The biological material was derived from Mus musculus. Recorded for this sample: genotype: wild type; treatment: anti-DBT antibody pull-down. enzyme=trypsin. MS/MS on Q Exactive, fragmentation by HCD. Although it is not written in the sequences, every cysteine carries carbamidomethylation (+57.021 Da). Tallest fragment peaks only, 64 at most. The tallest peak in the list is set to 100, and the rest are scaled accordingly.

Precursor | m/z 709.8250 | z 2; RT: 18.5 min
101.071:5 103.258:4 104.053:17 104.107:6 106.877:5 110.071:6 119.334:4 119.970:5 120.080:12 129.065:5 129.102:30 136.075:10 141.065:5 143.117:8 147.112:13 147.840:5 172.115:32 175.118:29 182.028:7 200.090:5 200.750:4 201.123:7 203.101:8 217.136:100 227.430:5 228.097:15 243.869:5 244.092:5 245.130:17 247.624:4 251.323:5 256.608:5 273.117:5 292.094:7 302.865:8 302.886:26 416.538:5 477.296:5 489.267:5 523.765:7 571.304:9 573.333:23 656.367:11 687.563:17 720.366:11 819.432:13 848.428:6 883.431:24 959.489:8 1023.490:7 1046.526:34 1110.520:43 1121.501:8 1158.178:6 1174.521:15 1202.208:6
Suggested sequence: MISGM(ox)YM(ox)GELVR
Confidence: 90%
Modified residues: oxidation on M5 and oxidation on M7; Monoisotopic mass: 1417.6404 Da; Matched intensity: 47%; Cleavages seen: 5 of 11; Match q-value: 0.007; Protein match: Hexokinase-2 (Hk2, O08528); Neutral mass: 1417.635 Da; Residues whose order the peaks leave open: M1-I2, S3-M5, G8-V11
Fragment matches: [(175.118, "y1"), (573.333, "y5"), (720.366, "y6"), (883.431, "y7"), (1174.521, "y10"), (245.130, "b2"), (656.367, "y6-CH4SO"), (819.432, "y7-CH4SO"), (1023.490, "y9-CH4SO"), (1110.520, "y10-CH4SO"), (217.136, "a2"), (292.094, "internal-SGM(ox)"), (104.053, "immonium M"), (136.075, "immonium Y")]